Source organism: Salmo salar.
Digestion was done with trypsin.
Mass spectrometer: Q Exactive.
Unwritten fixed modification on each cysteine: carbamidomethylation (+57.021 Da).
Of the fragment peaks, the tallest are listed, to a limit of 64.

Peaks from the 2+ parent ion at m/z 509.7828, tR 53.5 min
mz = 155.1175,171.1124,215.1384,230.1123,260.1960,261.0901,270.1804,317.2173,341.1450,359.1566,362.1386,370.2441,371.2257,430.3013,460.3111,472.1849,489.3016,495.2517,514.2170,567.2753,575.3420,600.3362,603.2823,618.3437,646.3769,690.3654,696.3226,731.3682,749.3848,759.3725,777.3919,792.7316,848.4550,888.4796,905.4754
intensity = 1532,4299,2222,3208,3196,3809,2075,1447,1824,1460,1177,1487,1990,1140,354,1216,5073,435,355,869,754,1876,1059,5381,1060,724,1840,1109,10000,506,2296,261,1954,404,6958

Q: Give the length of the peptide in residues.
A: The peptide has 9 residues.

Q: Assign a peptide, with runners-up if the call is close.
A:
1) LGVMETQLK, 99%

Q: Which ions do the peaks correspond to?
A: [(260.1960, "y2"), (489.3016, "y4"), (618.3437, "y5"), (749.3848, "y6"), (848.4550, "y7"), (905.4754, "y8"), (171.1124, "b2"), (270.1804, "b3"), (759.3725, "b7"), (370.2441, "y3-H2O"), (371.2257, "y3-NH3"), (600.3362, "y5-H2O"), (731.3682, "y6-H2O"), (230.1123, "TQ internal"), (261.0901, "ME internal"), (341.1450, "ETQ-H2O internal"), (359.1566, "ETQ internal"), (362.1386, "MET internal")]
Likely interfering peptide: ELSDDLTVK/2 at m/z 510.27, with y4 460.3111, y5 575.3420, y6 690.3654, y7 777.3919